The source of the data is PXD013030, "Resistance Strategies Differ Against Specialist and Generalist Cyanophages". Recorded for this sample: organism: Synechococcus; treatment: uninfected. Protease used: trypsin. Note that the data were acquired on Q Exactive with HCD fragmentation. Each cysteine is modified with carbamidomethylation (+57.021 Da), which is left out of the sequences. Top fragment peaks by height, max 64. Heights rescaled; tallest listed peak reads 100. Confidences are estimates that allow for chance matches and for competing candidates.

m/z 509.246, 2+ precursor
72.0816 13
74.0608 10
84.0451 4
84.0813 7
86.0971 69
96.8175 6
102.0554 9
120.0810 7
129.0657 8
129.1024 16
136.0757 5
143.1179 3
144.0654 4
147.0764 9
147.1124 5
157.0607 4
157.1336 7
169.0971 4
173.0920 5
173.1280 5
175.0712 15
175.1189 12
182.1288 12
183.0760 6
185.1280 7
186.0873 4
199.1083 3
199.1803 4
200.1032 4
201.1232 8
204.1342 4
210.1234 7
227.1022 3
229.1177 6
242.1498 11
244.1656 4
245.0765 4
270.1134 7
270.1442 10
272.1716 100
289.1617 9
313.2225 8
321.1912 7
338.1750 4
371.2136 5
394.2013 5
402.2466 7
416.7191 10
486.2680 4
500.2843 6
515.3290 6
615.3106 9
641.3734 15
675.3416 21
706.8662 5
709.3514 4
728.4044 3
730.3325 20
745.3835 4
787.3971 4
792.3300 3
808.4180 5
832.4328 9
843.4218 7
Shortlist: {"SSLDEVDPR": 0.99}
Intensity explained: 50%
Bonds covered: 6 of 8
Neutral mass: 1016.477 Da
Residues the ladder does not order: V6-D7
What each peak is: imm V at 72.0816; imm E-H2O at 84.0451; imm L/I at 86.0971; imm E at 102.0554; a2 at 147.0764; b2-H2O at 157.0607; internal-SL-CO at 173.1280; b2 at 175.0712; y1 at 175.1189; internal-SL at 201.1232; internal-LD at 229.1177; internal-DE at 245.0765; b3-H2O at 270.1442; y2 at 272.1716; y4 at 486.2680; y5 at 615.3106; y6 at 730.3325; y7 at 843.4218